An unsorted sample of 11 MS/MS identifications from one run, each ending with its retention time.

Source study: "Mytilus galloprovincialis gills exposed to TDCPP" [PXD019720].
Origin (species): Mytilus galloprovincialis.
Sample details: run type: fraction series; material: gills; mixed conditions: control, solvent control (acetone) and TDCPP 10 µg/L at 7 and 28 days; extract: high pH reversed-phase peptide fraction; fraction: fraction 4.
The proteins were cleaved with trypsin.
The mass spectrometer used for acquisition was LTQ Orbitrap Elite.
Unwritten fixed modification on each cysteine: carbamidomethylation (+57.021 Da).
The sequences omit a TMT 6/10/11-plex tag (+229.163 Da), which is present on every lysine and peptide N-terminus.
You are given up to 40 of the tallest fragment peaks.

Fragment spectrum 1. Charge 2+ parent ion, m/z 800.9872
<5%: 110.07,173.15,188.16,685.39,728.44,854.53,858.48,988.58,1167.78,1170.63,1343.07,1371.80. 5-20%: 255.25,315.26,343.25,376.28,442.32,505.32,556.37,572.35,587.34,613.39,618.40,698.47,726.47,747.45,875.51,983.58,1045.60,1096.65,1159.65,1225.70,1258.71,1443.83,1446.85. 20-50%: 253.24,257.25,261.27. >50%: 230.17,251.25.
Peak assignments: {"376.28": "y1 +K", "505.32": "y2 +E", "618.40": "y3 +L", "747.45": "y4 +E", "875.51": "y5 +Q", "988.58": "y6 +I", "1045.60": "y7 +G", "1159.65": "y8 +N", "1258.71": "y9 +V", "343.25": "b1 +L", "442.32": "b2 +V", "556.37": "b3 +N", "613.39": "b4 +G", "726.47": "b5 +I", "854.53": "b6 +Q", "983.58": "b7 +E", "1096.65": "b8 +L", "1225.70": "b9 +E", "858.48": "y5-NH3", "315.26": "a1", "698.47": "a5", "230.17": "cleaved tag"}
Best candidate: LVNGIQELEK 0.99
tR = 138.5 min

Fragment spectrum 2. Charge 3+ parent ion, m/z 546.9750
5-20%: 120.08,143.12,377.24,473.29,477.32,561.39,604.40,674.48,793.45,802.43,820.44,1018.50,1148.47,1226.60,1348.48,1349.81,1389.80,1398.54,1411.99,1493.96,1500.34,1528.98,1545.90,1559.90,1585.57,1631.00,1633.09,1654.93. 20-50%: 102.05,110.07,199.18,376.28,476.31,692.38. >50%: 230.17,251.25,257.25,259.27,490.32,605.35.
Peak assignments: {"376.28": "y1 +K", "490.32": "y2 +N", "377.24": "b1 +F", "476.31": "b2 +V", "605.35": "b3 +E", "692.38": "b4 +S", "820.44": "b5 +Q", "473.29": "y2-NH3", "802.43": "b5-H2O", "1018.50": "b7-H2O", "102.05": "imm(E)", "120.08": "imm(F)", "230.17": "cleaved tag"}
Best candidate: FVESQESLNK 0.99
tR = 103.9 min

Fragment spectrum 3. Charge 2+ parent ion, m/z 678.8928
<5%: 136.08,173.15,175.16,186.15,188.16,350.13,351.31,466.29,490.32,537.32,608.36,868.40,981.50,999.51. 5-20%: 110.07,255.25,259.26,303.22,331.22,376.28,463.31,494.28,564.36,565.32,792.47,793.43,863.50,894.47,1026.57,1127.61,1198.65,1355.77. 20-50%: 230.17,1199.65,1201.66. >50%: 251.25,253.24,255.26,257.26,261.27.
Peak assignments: {"376.28": "y1 +K", "463.31": "y2 +S", "564.36": "y3 +T", "792.47": "y5 +DL", "863.50": "y6 +A", "1026.57": "y7 +Y", "331.22": "b1 +T", "494.28": "b2 +Y", "565.32": "b3 +A", "793.43": "b5 +DL", "894.47": "b6 +T", "303.22": "a1", "466.29": "a2", "537.32": "a3", "136.08": "imm(Y)", "230.17": "cleaved tag"}
Best candidate: TYADLTSK 0.99
tR = 97.8 min

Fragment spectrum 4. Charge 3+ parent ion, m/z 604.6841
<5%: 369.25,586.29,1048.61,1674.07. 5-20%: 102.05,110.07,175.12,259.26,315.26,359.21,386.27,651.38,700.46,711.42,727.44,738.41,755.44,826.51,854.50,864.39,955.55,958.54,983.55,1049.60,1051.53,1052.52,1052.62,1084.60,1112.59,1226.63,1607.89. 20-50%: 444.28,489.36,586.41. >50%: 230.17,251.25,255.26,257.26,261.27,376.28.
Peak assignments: {"376.28": "y1 +K", "489.36": "y2 +I", "586.41": "y3 +P", "700.46": "y4 +N", "958.54": "y6 +EE", "386.27": "b1 +R", "755.44": "b5", "854.50": "b6 +V", "983.55": "b7 +E", "1112.59": "b8 +E", "1226.63": "b9 +N", "651.38": "b4-NH3", "738.41": "b5-NH3", "727.44": "a5", "826.51": "a6", "955.55": "a7", "1084.60": "a8", "102.05": "imm(E)", "230.17": "cleaved tag"}
Best candidate: RPANSVEENPIK 0.99
tR = 63.1 min

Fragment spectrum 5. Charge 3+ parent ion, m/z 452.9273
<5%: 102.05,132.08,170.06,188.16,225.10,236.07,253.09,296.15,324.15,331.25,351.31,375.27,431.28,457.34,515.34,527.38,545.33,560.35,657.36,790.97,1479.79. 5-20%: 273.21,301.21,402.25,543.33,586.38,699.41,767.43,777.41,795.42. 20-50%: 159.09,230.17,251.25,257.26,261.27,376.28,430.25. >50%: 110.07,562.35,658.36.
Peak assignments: {"376.28": "y1 +K", "562.35": "y2 +W", "699.41": "y3 +H", "301.21": "b1 +A", "430.25": "b2 +E", "543.33": "b3 +L", "658.36": "b4 +D", "795.42": "b5 +H", "545.33": "y2-NH3", "777.41": "b5-H2O", "273.21": "a1", "402.25": "a2", "515.34": "a3", "767.43": "a5", "225.10": "DH-CO internal", "253.09": "DH internal", "296.15": "HW-CO internal", "324.15": "HW internal", "102.05": "imm(E)", "110.07": "imm(H)", "159.09": "imm(W)", "230.17": "cleaved tag"}
Best candidate: AELDHWK 0.99
tR = 90.6 min

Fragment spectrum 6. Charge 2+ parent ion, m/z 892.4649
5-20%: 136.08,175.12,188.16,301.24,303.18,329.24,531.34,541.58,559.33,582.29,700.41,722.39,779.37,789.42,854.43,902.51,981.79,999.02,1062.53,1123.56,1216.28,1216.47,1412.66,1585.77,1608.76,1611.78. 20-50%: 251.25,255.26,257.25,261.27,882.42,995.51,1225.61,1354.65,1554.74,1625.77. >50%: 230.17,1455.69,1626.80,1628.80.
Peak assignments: {"175.12": "y1 +R", "303.18": "y3 +GA", "789.42": "y8", "902.51": "y9 +L", "1062.53": "y10 +C", "1225.61": "y11 +Y", "1354.65": "y12 +E", "1455.69": "y13 +T", "329.24": "b1 +V", "559.33": "b3 +TE", "722.39": "b4 +Y", "882.42": "b5 +C", "995.51": "b6 +L", "1123.56": "b7 +Q", "301.24": "a1", "531.34": "a3", "854.43": "a5", "136.08": "imm(Y)", "230.17": "cleaved tag"}
Best candidate: VTEYCLQTGVTGAR 0.99
tR = 108.1 min

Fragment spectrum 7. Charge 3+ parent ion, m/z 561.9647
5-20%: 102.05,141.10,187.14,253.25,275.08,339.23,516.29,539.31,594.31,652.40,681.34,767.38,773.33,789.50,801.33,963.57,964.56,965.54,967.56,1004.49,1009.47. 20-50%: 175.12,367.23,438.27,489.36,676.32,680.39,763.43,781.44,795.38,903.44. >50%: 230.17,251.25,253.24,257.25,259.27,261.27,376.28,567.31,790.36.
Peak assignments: {"175.12": "y1 +R", "516.29": "y4 +NQV", "676.32": "y5 +C", "790.36": "y6 +N", "903.44": "y7 +L", "1004.49": "y8 +T", "367.23": "b1 +H", "438.27": "b2 +A", "567.31": "b3 +E", "680.39": "b4 +L", "781.44": "b5 +T", "773.33": "y6-NH3", "763.43": "b5-H2O", "339.23": "a1", "539.31": "a3", "652.40": "a4", "102.05": "imm(E)", "230.17": "cleaved tag"}
Best candidate: HAELTLNCNQVR 0.99
tR = 65.2 min

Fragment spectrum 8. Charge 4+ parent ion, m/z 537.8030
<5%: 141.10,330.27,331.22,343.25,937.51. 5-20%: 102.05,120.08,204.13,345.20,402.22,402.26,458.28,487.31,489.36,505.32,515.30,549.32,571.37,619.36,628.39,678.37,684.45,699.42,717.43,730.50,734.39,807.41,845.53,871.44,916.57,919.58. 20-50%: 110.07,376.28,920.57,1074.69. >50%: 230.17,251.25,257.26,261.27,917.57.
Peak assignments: {"376.28": "y1 +K", "505.32": "y2 +E", "619.36": "y3 +N", "734.39": "y4 +D", "871.44": "y5 +H", "331.22": "b1 +T", "402.26": "b2 +A", "549.32": "b3 +F", "678.37": "b4 +E", "807.41": "b5 +E", "487.31": "y2-H2O", "102.05": "imm(E)", "110.07": "imm(H)", "120.08": "imm(F)", "230.17": "cleaved tag"}
Best candidate: TAFEELKHDNEK 0.99
tR = 90.3 min

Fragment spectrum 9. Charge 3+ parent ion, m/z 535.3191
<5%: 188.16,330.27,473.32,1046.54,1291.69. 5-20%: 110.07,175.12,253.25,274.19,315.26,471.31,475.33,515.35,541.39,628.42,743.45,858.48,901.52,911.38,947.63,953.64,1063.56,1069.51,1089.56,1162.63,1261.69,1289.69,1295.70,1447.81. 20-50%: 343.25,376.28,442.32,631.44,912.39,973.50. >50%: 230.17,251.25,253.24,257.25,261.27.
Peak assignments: {"376.28": "y1 +K", "631.44": "y3 +VR", "1063.56": "y7", "1162.63": "y8 +V", "1261.69": "y9 +V", "343.25": "b1 +L", "442.32": "b2 +V", "541.39": "b3 +V", "628.42": "b4 +S", "743.45": "b5 +D", "858.48": "b6 +D", "973.50": "b7 +D", "515.35": "y2-NH3", "1046.54": "y7-NH3", "315.26": "a1", "230.17": "cleaved tag"}
Best candidate: LVVSDDDVRK 0.99
tR = 89.1 min

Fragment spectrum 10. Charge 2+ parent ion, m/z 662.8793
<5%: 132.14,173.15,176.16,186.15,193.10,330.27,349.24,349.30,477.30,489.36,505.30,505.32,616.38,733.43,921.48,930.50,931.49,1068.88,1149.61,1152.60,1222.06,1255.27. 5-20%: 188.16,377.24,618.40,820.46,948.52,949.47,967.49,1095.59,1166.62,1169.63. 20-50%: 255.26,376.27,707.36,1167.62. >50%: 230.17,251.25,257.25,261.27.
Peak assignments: {"376.27": "y1 +K", "505.32": "y2 +E", "618.40": "y3 +L", "733.43": "y4 +D", "948.52": "y6 +QS", "377.24": "b1 +F", "505.30": "b2 +Q", "707.36": "b4 +SD", "930.50": "y6-H2O", "931.49": "y6-NH3", "349.24": "a1", "477.30": "a2", "230.17": "cleaved tag"}
Best candidate: FQSDLEK 0.99
tR = 100.1 min

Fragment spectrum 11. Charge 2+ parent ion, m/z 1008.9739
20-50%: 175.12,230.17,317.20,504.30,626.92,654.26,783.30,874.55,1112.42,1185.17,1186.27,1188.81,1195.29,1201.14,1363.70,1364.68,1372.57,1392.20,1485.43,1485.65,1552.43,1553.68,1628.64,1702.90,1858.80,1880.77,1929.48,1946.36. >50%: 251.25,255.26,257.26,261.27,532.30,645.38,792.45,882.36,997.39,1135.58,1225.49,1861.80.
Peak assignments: {"175.12": "y1 +R", "654.26": "y5", "783.30": "y6 +E", "882.36": "y7 +V", "997.39": "y8 +D", "1112.42": "y9 +D", "1225.49": "y10 +I", "1372.57": "y11 +F", "1485.65": "y12 +L", "317.20": "b1 +S", "532.30": "b3 +NT", "645.38": "b4 +L", "792.45": "b5 +F", "1135.58": "b8 +IDD", "1363.70": "b10 +VE", "504.30": "a3", "230.17": "cleaved tag"}
Best candidate: SNTLFIDDVECMGMR 0.99
tR = 169.3 min